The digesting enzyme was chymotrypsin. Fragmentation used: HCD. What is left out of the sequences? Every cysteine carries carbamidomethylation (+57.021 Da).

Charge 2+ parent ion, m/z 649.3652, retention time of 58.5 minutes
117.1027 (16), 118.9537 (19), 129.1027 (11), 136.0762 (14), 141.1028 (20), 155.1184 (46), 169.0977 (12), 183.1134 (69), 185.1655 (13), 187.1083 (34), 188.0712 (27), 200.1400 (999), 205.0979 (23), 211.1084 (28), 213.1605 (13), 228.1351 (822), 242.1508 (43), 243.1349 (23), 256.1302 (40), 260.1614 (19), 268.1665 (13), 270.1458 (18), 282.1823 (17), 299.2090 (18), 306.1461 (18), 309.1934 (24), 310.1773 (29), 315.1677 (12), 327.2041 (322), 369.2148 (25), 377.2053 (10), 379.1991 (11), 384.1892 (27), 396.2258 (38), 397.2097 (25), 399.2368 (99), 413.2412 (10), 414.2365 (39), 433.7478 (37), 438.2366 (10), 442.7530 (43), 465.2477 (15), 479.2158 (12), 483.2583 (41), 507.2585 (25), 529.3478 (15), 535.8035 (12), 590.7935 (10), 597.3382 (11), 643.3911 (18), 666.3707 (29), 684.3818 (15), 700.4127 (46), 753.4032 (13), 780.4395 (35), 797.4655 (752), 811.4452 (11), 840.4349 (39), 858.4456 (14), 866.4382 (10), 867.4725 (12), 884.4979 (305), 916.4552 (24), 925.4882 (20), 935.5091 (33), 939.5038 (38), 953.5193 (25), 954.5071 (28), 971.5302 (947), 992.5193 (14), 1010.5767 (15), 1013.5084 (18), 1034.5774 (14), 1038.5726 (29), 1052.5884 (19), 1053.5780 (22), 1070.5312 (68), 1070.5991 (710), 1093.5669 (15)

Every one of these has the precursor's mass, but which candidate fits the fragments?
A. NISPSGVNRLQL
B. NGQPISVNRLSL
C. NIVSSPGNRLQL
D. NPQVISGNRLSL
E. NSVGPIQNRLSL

The answer is NIVSSPGNRLQL, option C. How many b and y ions match? 9 for A, 0 for B, 16 for C, 0 for D and 0 for E.

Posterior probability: 0.99
What each peak is:
y2	260.1614
y4	529.3478
y5	643.3911
y6	700.4127
y7	797.4655
y7 2+	399.2368
y8	884.4979
y8 2+	442.7530
y9	971.5302
y10	1070.5991
y10 2+	535.8035
b2	228.1351
b3	327.2041
b4	414.2365
b9	925.4882
b10	1038.5726
y2-H2O	242.1508
y2-NH3	243.1349
y7-NH3	780.4395
y8-NH3	867.4725
y8-H2O 2+	433.7478
y9-H2O	953.5193
y9-NH3	954.5071
y10-H2O	1052.5884
y10-NH3	1053.5780
b2-NH3	211.1084
b3-H2O	309.1934
b3-NH3	310.1773
b4-H2O	396.2258
b4-NH3	397.2097
b5-H2O	483.2583
a2	200.1400
a3	299.2090
a10	1010.5767
internal-VS-H2O	169.0977
internal-IV-CO	185.1655
internal-VS	187.1083
internal-IV	213.1605
internal-PGNRLQ	666.3707